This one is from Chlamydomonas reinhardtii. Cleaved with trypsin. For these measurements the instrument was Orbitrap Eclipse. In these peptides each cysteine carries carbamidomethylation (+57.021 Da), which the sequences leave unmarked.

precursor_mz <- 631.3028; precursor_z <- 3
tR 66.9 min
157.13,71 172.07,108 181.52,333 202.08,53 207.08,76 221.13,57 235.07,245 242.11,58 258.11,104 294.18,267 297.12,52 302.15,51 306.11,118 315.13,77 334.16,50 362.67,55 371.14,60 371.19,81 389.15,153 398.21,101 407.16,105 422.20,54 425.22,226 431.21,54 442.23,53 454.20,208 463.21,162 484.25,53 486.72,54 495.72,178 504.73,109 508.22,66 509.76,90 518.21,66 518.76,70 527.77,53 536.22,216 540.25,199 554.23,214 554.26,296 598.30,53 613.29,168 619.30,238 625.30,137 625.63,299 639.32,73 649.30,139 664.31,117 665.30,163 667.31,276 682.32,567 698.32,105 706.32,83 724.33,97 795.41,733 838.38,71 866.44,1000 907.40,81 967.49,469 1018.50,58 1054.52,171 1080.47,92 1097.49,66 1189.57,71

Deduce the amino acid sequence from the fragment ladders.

The precursor at m/z 631.3028 with charge 3+ has a neutral mass of 1890.887 Da.

Stepping through the y ions from the C-terminus, beginning from water plus a proton (19.018):
y2 294.18: +275.16 = a gap (could be F + K, in either order)
y3 425.22: +131.04 = M
y4 554.26: +129.04 = E
y5 682.32: +128.06 = Q
y6 795.41: +113.09 = L/I
y7 866.44: +71.03 = A
y8 967.49: +101.05 = T
y9 1054.52: +87.03 = S
Difference between MH+ and the last y ion: 837.37 = a stretch of undetermined residues

The b ladder begins at 1.007 (a proton) and is read from the N-terminus:
b2 235.07: +234.06 = a gap (could be M(+15.99) + S, in either order)
b3 306.11: +71.04 = A
b4 407.16: +101.05 = T
b5 554.23: +147.07 = F
b6 667.31: +113.08 = L/I
b7 724.33: +57.02 = G
b8 838.38: +114.05 = N
b? 1097.49: +259.11 = a gap (could be C(+57.02) + V, or M + Q, in either order)

So far the sequence reads (234.06 Da)ATFLGNSTALQEM(275.16 Da), with masses in place of the unread parts. Each L may be isoleucine.

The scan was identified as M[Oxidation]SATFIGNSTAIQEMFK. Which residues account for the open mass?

234.06 Da is M[Oxidation]S, whose residues add up to 234.067.
275.16 Da is FK, whose residues add up to 275.163.
Peptide mass: 1890.886 Da (calculated).

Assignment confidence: 0.99
What each peak is:
ion	m/z
y2	294.18
y3	425.22
y4	554.26
y5	682.32
y6	795.41
y6++	398.21
y7	866.44
y8	967.49
y8++	484.25
y9	1054.52
y9++	527.77
y11++	613.29
b2	235.07
b3	306.11
b4	407.16
b5	554.23
b6	667.31
b7	724.33
b8	838.38
b11	1097.49
y5-H2O	664.31
y5-NH3	665.30
y9-H2O++	518.76
b3-CH4SO	242.11
b4-H2O	389.15
b5-H2O	536.22
b6-H2O	649.30
b7-H2O	706.32
b9-H2O	907.40
b11-NH3	1080.47
a2	207.08
a6	639.32
precursor-H2O+++	625.30
precursor-NH3+++	625.63
internal GN	172.07
internal NS	202.08
internal QE	258.11
internal IQE	371.19
internal AIQE	442.23